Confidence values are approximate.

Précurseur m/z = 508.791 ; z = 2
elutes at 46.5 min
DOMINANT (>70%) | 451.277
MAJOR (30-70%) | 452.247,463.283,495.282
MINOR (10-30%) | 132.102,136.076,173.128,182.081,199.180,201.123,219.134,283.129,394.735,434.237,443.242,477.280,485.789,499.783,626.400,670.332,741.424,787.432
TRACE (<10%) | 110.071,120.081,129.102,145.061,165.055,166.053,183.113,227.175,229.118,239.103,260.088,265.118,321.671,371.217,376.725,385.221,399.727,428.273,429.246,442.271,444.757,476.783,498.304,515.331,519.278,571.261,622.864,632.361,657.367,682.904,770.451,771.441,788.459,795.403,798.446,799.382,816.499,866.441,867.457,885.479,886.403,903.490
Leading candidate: DIRLKDGSL, 99%
Elemental formula: C43H77N13O15
Theoretical neutral mass: 1015.5662 Da
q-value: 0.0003
Observed mass: 1015.567 Da
Residues the ladder does not order: none
Interpreted peaks: 132.102 [y1], 145.061 [internal-GS], 201.123 [a2], 219.134 [y2], 229.118 [b2], 260.088 [internal-DGS], 371.217 [b6++], 385.221 [b3], 394.735 [y7++], 399.727 [b7++], 434.237 [b8-H2O++], 442.271 [y8-H2O++], 443.242 [b8++], 451.277 [y8++], 498.304 [b4], 499.783 [parent-H2O++], 519.278 [y5], 626.400 [b5], 632.361 [y6], 741.424 [b6], 770.451 [y7-H2O], 771.441 [y7-NH3], 788.459 [y7], 798.446 [b7], 885.479 [b8]

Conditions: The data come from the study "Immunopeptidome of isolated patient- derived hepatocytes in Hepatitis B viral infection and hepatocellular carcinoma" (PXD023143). Taxon: Homo sapiens. Sample conditions: extract: HLA-I bound peptides (immunoprecipitation). Enzyme field: none; sample not digested. Peptides were fragmented with HCD and the spectra were recorded on Orbitrap Fusion Lumos.